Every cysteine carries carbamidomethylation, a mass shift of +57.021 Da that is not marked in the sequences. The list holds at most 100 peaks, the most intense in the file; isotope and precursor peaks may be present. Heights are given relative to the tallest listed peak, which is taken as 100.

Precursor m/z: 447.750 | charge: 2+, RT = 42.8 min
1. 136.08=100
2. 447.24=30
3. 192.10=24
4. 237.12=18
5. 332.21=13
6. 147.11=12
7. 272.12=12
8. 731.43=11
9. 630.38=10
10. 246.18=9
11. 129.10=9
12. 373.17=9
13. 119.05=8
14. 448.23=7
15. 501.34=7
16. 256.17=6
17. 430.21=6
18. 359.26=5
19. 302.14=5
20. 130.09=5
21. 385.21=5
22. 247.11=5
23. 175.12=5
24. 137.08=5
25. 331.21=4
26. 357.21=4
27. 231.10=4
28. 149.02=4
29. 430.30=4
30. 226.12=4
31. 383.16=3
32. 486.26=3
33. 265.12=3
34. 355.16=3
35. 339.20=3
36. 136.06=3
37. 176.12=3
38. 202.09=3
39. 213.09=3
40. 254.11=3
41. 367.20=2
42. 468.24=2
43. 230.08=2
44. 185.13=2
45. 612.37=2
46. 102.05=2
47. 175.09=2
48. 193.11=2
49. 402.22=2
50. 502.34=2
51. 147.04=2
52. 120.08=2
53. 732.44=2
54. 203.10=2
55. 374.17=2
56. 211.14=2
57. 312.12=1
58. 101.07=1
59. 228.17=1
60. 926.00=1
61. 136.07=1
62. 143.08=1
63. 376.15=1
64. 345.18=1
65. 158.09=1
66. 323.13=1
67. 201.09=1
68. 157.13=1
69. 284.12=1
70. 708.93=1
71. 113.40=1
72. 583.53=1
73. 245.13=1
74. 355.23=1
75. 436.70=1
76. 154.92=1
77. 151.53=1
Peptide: YTEAALVK
Probability: 99%
Modified residues: none
Chemical formula: C41H67N9O13
Calculated monoisotopic mass: 893.4858 Da
Taxon: Vibrio anguillarum
Precursor neutral mass: 893.485 Da
Order not shown by the fragments: none
Assignments:
  147.11 y1
  246.18 y2
  359.26 y3
  430.30 y4
  501.34 y5
  630.38 y6
  731.43 y7
  265.12 b2
  129.10 y1-H2O
  130.09 y1-NH3
  228.17 y2-H2O
  612.37 y6-H2O
  357.21 y7-H2O^2
  247.11 b2-H2O
  376.15 b3-H2O
  237.12 a2
  143.08 internal-AA
  157.13 internal-AL-CO
  185.13 internal-AL
  201.09 internal-EA
  203.10 internal-TE-CO
  213.09 internal-TE-H2O
  231.10 internal-TE
  254.11 internal-EAA-H2O
  256.17 internal-AAL
  272.12 internal-EAA
  284.12 internal-TEA-H2O
  302.14 internal-TEA
  373.17 internal-TEAA
  385.21 internal-EAAL
  102.05 immonium E
  136.08 immonium Y
  137.08 immonium Y isotope
  374.17 internal-TEAA isotope
  502.34 y5 isotope

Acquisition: Organisms in this study: Vibrio anguillarum and Elsinorevirus NO16. Sample conditions: strain: NO16; material: purified virions; extract: S-Trap trypsin digestion; genome: MH730557. The protein sample was treated with trypsin for digestion. Fragment spectra were generated by HCD and measured on Orbitrap Exploris 240.